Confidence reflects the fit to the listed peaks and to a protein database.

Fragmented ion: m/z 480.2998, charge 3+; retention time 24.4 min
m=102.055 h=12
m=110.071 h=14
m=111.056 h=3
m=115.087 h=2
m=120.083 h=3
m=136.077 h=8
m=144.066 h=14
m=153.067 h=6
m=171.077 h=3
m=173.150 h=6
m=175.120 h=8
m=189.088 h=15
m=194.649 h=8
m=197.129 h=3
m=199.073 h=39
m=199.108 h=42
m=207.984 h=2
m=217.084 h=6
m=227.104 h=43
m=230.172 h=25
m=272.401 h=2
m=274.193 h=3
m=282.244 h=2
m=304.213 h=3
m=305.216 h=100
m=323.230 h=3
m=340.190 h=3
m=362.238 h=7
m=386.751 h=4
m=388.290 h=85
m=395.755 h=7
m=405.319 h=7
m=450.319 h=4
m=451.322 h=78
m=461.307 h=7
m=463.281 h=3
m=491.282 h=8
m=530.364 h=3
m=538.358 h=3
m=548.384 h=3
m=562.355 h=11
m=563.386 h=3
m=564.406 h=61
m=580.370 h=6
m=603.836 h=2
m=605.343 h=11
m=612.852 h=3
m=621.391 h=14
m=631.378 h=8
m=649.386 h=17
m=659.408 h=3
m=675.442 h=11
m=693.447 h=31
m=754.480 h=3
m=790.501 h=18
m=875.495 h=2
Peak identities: [(451.322, "y1"), (564.406, "y2"), (693.447, "y3"), (790.501, "y4"), (395.755, "y4 2+"), (562.355, "b3"), (649.386, "b4"), (274.193, "y2-NH3 2+"), (675.442, "y3-H2O"), (386.751, "y4-H2O 2+"), (631.378, "b4-H2O"), (621.391, "a4"), (340.190, "int(PEI)"), (102.055, "imm(E)"), (305.216, "tag ion")]
Likeliest peptide: [+304.2071]-ISGSPEIK[+304.2071]
Confidence: 99%
Molecular formula: C52[13C]14H113N11[15N]4O19
Matched intensity: 47%
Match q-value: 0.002
Protein: Titin (Ttn, A2ASS6)
Position in protein: 7276-7283
Measured neutral mass: 1437.878 Da
Order taken from the database: I1-G3

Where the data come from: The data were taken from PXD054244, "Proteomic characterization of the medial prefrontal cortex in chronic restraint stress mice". Source species: Mus musculus. The sample: material: medial prefrontal cortex. Enzymatic digestion was performed using trypsin. Instrument for these spectra: Orbitrap Fusion Lumos.